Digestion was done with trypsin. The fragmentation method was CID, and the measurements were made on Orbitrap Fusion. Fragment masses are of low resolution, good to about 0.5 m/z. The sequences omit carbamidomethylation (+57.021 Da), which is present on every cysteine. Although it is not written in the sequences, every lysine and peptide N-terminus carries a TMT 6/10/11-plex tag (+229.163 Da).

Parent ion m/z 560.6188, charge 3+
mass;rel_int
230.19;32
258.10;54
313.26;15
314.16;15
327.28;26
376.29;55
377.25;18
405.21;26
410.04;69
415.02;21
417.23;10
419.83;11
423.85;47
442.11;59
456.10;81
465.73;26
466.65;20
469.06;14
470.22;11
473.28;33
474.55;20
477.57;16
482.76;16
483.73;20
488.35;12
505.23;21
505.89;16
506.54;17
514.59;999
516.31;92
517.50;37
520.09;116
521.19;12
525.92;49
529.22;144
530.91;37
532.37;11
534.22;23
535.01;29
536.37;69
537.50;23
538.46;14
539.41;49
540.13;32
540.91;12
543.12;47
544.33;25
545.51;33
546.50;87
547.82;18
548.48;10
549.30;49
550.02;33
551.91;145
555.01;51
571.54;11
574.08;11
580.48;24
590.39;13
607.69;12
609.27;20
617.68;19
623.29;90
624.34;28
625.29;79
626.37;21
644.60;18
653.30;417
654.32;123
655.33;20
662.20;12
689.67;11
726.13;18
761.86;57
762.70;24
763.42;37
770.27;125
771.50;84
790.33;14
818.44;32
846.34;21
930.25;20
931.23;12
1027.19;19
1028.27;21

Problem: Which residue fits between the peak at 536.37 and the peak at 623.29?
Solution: Observed difference: 86.92. Matching residue: serine (S). Residue mass: 87.03.

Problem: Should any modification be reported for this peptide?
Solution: The answer is no.

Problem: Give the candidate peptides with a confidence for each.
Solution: TGQHPCFSCK, probability 99%

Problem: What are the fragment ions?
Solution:
mz,ion
514.59,y6++
653.30,b4
529.22,b7++
770.27,y4
654.32,b4 M+1
520.09,b7-H2O++
516.31,b3
623.29,y3
456.10,b6++
536.37,y2
376.29,y1
517.50,b3 M+1
624.34,y3 M+1
327.28,b4++
465.73,y5++
537.50,y2 M+1
377.25,y1 M+1

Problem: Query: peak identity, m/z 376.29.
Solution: The peak at m/z 376.29 comes from y1, that is, the last residue (K), charge 1+.

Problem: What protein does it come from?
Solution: Histone-lysine N-methyltransferase NSD3 (NSD3, Q9BZ95), residues 747 to 756.